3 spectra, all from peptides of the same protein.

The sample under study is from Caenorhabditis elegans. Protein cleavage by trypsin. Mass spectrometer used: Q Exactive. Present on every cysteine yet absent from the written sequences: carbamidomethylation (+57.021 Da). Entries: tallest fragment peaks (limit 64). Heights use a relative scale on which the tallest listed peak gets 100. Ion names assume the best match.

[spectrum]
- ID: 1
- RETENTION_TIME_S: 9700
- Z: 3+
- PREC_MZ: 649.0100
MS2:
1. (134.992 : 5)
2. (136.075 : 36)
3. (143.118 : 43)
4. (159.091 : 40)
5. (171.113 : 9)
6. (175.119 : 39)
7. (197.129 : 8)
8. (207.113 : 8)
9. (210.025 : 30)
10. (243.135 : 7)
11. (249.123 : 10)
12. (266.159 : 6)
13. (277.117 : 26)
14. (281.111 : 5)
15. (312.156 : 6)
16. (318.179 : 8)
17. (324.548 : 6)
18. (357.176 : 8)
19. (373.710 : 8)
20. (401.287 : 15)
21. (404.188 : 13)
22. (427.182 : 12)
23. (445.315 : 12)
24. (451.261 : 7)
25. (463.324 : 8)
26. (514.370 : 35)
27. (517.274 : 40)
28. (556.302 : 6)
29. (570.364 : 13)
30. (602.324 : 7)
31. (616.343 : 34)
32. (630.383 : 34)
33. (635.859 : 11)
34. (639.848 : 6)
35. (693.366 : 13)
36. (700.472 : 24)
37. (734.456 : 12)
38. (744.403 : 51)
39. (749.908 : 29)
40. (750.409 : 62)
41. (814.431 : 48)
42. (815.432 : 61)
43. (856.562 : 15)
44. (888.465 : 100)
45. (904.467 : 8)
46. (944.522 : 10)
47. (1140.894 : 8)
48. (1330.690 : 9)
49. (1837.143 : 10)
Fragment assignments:
| m/z | ion |
|---|---|
| 815.43 | y8 |
| 744.40 | y7 |
| 814.43 | y14++ |
| 143.12 | a2 |
| 159.09 | imm. W |
| 517.27 | y4 |
| 175.12 | y1 |
| 616.34 | y5 |
| 749.91 | y13++ |
| 277.12 | internal-FE |
| 693.37 | y12++ |
| 404.19 | y3 |
| 635.86 | y11++ |
| 944.52 | b8 |
| 249.12 | internal-FE-CO |
| 171.11 | b2 |
| 318.18 | b3 |
| 243.14 | internal-EL |
First choice: GIFELDRLWAGAVLNDR (confidence 0.90)

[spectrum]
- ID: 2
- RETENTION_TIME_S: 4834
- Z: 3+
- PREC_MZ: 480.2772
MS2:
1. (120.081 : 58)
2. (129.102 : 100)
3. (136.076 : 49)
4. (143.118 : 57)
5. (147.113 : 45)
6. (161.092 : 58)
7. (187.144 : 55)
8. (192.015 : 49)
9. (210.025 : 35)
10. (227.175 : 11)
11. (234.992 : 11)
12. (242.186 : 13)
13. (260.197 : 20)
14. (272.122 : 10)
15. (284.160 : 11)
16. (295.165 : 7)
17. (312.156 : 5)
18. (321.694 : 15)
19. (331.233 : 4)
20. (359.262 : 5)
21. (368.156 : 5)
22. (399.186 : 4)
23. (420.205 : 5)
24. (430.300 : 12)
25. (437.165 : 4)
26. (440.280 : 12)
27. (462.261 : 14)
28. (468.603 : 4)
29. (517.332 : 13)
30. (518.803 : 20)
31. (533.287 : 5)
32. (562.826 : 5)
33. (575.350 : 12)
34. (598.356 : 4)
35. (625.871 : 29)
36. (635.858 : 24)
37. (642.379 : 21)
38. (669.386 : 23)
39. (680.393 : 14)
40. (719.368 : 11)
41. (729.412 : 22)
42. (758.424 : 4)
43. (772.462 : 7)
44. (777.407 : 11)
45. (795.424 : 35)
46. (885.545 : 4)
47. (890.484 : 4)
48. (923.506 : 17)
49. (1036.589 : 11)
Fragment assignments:
| m/z | ion |
|---|---|
| 129.10 | y1-H2O |
| 161.09 | a2 |
| 136.08 | imm. Y |
| 147.11 | y1 |
| 795.42 | y7 |
| 625.87 | y11++ |
| 669.39 | y12++ |
| 518.80 | y9++ |
| 260.20 | y2 |
| 923.51 | y8 |
| 680.39 | y6 |
| 462.26 | y8++ |
| 517.33 | y5 |
| 242.19 | y2-H2O |
| 430.30 | y4 |
| 575.35 | y10++ |
| 1036.59 | y9 |
| 777.41 | y7-H2O |
| 227.18 | internal-IL |
| 272.12 | b3-H2O |
| 359.26 | y3 |
| 437.17 | internal-DYSA |
First choice: TSTILKDYSAVIK (confidence 0.99)

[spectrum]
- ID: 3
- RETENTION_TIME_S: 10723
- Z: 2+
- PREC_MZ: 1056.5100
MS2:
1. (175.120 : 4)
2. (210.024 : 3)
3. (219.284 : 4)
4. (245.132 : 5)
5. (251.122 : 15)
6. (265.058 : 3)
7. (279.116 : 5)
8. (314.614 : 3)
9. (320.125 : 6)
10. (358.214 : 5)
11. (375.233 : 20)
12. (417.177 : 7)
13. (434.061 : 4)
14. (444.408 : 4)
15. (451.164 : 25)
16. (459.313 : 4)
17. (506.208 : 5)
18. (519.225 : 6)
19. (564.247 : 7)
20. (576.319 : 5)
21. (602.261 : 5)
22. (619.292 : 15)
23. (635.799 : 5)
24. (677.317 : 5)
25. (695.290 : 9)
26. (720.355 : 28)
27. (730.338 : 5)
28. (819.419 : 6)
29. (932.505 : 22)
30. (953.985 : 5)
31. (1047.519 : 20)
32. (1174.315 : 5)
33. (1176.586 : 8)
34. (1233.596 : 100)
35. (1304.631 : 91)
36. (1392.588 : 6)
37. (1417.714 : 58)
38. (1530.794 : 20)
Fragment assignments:
| m/z | ion |
|---|---|
| 1233.60 | y11 |
| 1304.63 | y12 |
| 1417.71 | y13 |
| 720.36 | y6 |
| 451.16 | b4 |
| 932.51 | y8 |
| 1530.79 | y14 |
| 375.23 | y3 |
| 1047.52 | y9 |
| 251.12 | a2 |
| 695.29 | b6 |
| 417.18 | internal-GDML |
| 320.13 | internal-FGD |
| 819.42 | y7 |
| 279.12 | b2 |
| 245.13 | internal-ML |
| 358.21 | internal-MLL |
| 175.12 | y1 |
First choice: MFGDMLLAGEDLVTEDSLR (confidence 0.90)

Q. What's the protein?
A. Fatty acid synthase (fasn-1, P91871).